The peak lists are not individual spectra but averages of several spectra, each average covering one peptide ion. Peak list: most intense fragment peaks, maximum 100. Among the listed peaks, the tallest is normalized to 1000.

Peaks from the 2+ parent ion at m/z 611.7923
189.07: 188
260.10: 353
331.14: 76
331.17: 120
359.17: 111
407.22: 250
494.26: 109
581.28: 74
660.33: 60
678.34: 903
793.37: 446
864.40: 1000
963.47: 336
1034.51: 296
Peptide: GMAVADPSSPYK 99%
PTMs: none; Chemical formula: C53H83N13O18S; Share of listed intensity explained: 98%; Bonds covered: 8 of 11
Peaks accounted for:
| m/z | ion |
|---|---|
| 407.22 | y3 +PYK |
| 494.26 | y4 +S |
| 581.28 | y5 +S |
| 678.34 | y6 +P |
| 793.37 | y7 +D |
| 864.40 | y8 +A |
| 963.47 | y9 +V |
| 1034.51 | y10 +A |
| 189.07 | b2 +GM |
| 260.10 | b3 +A |
| 359.17 | b4 +V |
| 660.33 | y6-18 |
| 331.17 | a4 |

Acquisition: Organism: Zea mays. Fragmented using CID.